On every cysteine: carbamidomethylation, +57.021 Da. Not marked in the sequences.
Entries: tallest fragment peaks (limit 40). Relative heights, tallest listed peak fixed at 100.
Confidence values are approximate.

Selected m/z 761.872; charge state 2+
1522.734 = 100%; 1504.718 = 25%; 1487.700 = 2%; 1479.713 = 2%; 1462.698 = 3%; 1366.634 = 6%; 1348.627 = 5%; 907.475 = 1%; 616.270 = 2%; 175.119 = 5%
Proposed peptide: RGGETDEFSNVRR
P(correct): 0.90
Monoisotopic mass: 1521.7284 Da
Cleavages seen: 3 of 12
From protein: Acyl-CoA-binding domain-containing protein 5 (ACBD5, Q5T8D3)
Protein's organism: Homo sapiens
Residues whose order the peaks leave open: G2-D6, E7-R12
Assignments:
1522.734 = 100% (precursor); 1504.718 = 25% (?); 1487.700 = 2% (?); 1479.713 = 2% (?); 1462.698 = 3% (?); 1366.634 = 6% (y12); 1348.627 = 5% (b12); 907.475 = 1% (y7); 616.270 = 2% (b6); 175.119 = 5% (y1)

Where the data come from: The material is from Homo sapiens. Experimental condition: strain: HCT116; material: cells; treatment: DSP crosslinking; extract: immunoprecipitation, on-bead tryptic digest. Proteins were subjected to digestion with trypsin. Instrument | Q Exactive Plus. The peak lists were processed by MaxQuant, which moves fragments of known charge to their 1+ m/z.